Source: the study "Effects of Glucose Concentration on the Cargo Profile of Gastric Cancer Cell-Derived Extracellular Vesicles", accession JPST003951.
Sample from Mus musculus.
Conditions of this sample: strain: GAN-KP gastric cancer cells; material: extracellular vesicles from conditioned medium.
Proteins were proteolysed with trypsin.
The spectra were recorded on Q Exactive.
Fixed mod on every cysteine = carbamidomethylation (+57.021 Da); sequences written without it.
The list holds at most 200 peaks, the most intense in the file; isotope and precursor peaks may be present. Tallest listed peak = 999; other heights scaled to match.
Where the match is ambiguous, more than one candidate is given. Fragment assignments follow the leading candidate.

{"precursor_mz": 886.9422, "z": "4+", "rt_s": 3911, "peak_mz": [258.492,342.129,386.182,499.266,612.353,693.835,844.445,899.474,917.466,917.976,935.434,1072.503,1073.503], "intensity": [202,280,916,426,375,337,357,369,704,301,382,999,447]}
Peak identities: [(935.434, "y8+"), (1072.503, "y9+ +H"), (693.835, "y12++ +SQV"), (386.182, "b3+ +TFH"), (499.266, "b4+ +L"), (612.353, "b5+ +I"), (899.474, "b8+ +AES"), (342.129, "int. PED"), (1073.503, "y9+ 13C")]
Suggested sequence: TFHLIAESPEDASQWFSVLSQVHSSTDQEIR [0.60]